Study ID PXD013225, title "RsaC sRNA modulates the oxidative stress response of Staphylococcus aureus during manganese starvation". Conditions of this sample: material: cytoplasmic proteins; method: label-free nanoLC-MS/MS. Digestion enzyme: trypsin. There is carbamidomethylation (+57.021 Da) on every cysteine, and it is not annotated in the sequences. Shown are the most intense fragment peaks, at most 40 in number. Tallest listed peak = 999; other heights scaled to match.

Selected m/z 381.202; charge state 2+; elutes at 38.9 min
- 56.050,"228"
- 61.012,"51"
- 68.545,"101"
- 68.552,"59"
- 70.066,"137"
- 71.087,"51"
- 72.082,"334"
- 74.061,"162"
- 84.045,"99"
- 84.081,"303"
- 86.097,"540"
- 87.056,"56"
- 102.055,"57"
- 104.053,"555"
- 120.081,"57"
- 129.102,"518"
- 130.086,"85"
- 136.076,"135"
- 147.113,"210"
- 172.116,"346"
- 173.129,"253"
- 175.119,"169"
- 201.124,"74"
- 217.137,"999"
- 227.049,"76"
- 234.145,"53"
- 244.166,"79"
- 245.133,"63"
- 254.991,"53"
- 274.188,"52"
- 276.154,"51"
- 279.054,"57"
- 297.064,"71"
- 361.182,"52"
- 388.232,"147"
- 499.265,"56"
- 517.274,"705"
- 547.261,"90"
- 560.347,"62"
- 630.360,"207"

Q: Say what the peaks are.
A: a2+ = 217.137, y5+ = 517.274, imm M = 104.053, imm L/I = 86.097, imm V = 72.082, y6+ = 630.360, y1+ = 175.119, imm E-H2O = 84.045, b2+ = 245.133, imm E = 102.055, y5-H2O+ = 499.265, y3+ = 361.182

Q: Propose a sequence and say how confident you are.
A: MLVGGER - 90%

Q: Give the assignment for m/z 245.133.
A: What appears at m/z 245.133 is b2+, namely the first 2 residues (ML), charge 1+.

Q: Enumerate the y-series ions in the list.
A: y1, y3, y5 and y6.

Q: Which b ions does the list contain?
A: b2.

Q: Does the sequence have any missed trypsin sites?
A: No missed sites.